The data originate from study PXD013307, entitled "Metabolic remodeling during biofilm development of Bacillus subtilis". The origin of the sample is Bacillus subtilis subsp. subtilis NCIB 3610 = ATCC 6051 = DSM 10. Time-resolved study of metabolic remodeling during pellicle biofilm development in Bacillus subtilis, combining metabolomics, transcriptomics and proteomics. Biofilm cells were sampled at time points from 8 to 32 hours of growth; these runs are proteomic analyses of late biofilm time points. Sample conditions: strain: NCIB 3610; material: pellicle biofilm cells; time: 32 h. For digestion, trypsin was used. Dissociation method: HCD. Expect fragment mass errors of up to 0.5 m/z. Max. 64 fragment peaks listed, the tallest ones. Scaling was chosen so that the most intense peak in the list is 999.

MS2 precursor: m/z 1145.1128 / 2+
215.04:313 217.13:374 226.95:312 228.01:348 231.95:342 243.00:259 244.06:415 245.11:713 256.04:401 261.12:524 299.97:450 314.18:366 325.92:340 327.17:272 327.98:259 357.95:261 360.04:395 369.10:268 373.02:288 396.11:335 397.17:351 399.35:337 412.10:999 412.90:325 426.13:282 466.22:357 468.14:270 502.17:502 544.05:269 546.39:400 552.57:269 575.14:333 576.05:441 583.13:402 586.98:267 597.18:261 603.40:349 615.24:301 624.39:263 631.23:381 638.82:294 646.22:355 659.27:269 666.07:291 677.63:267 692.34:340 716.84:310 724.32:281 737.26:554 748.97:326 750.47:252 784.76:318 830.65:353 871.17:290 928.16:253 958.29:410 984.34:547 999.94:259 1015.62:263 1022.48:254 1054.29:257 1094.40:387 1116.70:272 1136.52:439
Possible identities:
1) GSEEVQKLISFLQNELNVNK	99%
Modifications: none; Calculated mass: 2288.2012 Da; Precursor mass error: +4.3 ppm; Explained intensity: 16%; Species: Bacillus subtilis; Observed mass: 2288.211 Da
Marked peaks:
y2 261.12
y3 360.04
y8 958.29
y19 2+ 1116.70
b5 502.17
b8 871.17
b9 984.34
y2-H2O 243.00
b3-H2O 256.04